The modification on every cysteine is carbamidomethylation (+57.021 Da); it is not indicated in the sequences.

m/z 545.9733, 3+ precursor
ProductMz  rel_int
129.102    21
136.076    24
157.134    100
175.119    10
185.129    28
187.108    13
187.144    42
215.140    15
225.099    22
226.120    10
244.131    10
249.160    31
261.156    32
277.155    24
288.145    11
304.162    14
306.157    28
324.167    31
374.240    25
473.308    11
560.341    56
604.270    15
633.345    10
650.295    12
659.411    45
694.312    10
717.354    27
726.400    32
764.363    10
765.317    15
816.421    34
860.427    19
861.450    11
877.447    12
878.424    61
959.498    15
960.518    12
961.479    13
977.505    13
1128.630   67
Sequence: AIVSHPADSVVSVLNK (0.99)
Mods: none; Molecular formula: C72H122N20O23; Monoisotopic mass: 1634.8992 Da; Error: -0.7 ppm; Matched intensity: 58%; Backbone bonds with an ion: 8 of 15; From protein: Solute carrier family 25 member 3 (SLC25A3, Q00325); Organism: Homo sapiens; Order not fixed by the main ion series: A1-I2, V3-S4, P6-V10, N15-K16
Annotated peaks:
261.156  y2
374.240  y3
473.308  y4
560.341  y5
659.411  y6
1128.630  y11
633.345  y12++
726.400  y14++
185.129  b2
977.505  b10
129.102  y1-H2O
244.131  y2-NH3
860.427  b9-H2O
959.498  b10-H2O
157.134  a2
187.108  int VS
225.099  int SH
306.157  int HPA
324.167  int VSH

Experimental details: This sample is of Homo sapiens origin. Conditions of this sample: material: cells; genotype: EGFR S1039A; treatment: EGF; extract: EGFR immunoprecipitate; method: AP-MS, Q Exactive. The fragmentation method was HCD.